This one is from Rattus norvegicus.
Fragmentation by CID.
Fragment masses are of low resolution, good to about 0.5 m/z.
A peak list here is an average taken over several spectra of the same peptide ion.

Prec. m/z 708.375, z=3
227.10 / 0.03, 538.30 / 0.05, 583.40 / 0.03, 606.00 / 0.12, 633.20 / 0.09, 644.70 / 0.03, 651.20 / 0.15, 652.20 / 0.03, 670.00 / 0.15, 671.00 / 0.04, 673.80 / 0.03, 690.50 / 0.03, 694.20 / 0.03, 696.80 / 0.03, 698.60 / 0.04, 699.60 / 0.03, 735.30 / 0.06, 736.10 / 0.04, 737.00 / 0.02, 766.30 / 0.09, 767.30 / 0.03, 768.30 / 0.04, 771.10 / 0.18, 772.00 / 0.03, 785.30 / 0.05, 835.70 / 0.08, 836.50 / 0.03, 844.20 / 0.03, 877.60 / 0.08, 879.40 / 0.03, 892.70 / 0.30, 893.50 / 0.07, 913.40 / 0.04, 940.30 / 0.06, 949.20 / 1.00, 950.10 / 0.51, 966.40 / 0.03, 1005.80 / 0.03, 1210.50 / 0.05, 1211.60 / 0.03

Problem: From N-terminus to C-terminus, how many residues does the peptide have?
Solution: It has 18 residues.

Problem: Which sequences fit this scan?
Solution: LIINEAMKPFSLDIFEDK (high, 99%)

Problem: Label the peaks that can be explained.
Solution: {"227.10": "b2", "538.30": "y4", "583.40": "b5", "606.00": "y10^2+", "633.20": "y5-H2O or y16^3+", "651.20": "y5", "652.20": "y5 iso1", "670.00": "y11^2+", "735.30": "y12^2+", "766.30": "y6", "768.30": "b7-NH3", "771.10": "y13^2+", "785.30": "b7", "835.70": "y14^2+", "879.40": "y7", "892.70": "y15^2+", "913.40": "b8", "949.20": "y16^2+", "966.40": "y8", "1210.50": "y10", "1211.60": "y10 iso1"}

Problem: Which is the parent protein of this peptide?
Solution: Low-density lipoprotein receptor-related protein 2 (Lrp2, P98158), residues 4268 to 4285.

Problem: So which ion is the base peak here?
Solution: Ion y16^2+ is the peak at m/z 949.20: the last 16 residues (INEAMKPFSLDIFEDK), charge 2+.

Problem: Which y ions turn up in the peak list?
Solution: y4, y5, y6, y7, y8, y10, y11, y12, y13, y14, y15 and y16.